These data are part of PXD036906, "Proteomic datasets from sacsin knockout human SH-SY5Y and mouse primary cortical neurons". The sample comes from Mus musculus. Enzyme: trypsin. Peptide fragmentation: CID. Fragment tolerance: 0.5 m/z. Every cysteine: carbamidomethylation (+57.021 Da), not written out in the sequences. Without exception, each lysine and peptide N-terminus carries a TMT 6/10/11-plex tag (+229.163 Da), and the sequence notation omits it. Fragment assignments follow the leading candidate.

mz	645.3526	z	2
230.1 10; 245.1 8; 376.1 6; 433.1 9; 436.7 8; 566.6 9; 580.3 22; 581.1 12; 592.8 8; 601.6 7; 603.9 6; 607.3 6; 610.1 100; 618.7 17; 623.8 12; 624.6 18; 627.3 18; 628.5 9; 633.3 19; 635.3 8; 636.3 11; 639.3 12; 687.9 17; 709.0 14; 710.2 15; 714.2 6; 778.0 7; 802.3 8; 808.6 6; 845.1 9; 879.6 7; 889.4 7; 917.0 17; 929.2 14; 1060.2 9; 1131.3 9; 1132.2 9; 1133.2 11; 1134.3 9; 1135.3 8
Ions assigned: y1 +K 376.1; y2 +G 433.1; y3 +F 580.3; y4 +E 709.0; y5^2 +Y 436.7; y6 +G 929.2; b4 710.2; p-H2O^2 636.3
Rank 1: MGYEFGK (confidence 99%)
Modifications: only the fixed ones | Chemical formula: C54[13C]8H94N10[15N]2O15S | Mass error: +1.2 ppm | Bonds covered: 6 of 6 | Measured neutral mass: 1288.691 Da | Order not shown by the fragments: none